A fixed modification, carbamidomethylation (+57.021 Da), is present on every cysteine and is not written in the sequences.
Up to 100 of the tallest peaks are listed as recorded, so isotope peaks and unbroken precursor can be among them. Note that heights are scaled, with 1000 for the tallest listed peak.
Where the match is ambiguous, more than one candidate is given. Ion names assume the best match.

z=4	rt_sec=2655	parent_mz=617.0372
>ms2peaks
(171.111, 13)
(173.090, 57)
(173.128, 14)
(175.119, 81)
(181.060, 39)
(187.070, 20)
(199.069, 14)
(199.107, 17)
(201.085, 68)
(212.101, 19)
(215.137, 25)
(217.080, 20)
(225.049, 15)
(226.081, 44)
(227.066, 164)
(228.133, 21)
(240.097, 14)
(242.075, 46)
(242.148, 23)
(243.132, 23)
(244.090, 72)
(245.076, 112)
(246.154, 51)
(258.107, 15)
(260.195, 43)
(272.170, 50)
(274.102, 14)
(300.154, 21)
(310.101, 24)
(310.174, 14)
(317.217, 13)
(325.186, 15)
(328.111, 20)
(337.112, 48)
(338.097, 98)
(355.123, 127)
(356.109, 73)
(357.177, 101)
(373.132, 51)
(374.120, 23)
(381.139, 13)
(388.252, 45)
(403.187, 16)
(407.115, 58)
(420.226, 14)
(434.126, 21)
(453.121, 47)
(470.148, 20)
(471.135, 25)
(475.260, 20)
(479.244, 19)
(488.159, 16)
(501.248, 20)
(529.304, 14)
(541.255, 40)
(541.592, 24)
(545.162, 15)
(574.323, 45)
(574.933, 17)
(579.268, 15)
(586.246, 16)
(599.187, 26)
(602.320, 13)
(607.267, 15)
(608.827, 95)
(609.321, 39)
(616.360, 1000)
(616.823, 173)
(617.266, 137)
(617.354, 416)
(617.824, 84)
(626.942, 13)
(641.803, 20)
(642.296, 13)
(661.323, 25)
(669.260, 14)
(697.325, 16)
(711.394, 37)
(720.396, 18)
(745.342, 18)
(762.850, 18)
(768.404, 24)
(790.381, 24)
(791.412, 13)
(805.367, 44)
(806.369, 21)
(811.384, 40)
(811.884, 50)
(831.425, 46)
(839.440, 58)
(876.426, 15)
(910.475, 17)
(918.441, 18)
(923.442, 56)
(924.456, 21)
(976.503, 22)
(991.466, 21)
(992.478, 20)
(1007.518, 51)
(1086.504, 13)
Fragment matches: 173.09 is a_2+, 175.12 is y_1+, 201.09 is b_2+, 246.15 is y_2+, 420.23 is y_8++, 475.26 is y_4+, 541.26 is y_15+++, 541.59 is y_15+++ iso1, 574.32 is y_5+, 574.93 is y_16+++, 641.80 is y_12++, 697.33 is y_13-NH3++, 711.39 is y_6+, 762.85 is y_14++, 768.40 is y_7+, 811.38 is y_15++, 811.88 is y_15++ iso1, 839.44 is y_8+, 910.48 is y_9+
Hits:
* AEEAGIGDTPNQEDQAAGHVTQAR: 99%
Mods: none
Molecular formula: C99H157N33O41
Monoisotopic mass: 2464.1215 Da
Precursor mass error: -0.7 ppm
Matched intensity: 14%
Backbone bonds with an ion: 13 of 23
Observed mass: 2464.120 Da
Order not shown by the fragments: A1-E2, E3-D8, N11-Q12, E13-Q15, T21-Q22

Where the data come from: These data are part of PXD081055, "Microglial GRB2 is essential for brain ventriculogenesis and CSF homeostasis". The sample originates from Mus musculus. The digest was prepared with trypsin. Fragmentation by HCD; spectra measured on Q Exactive Plus.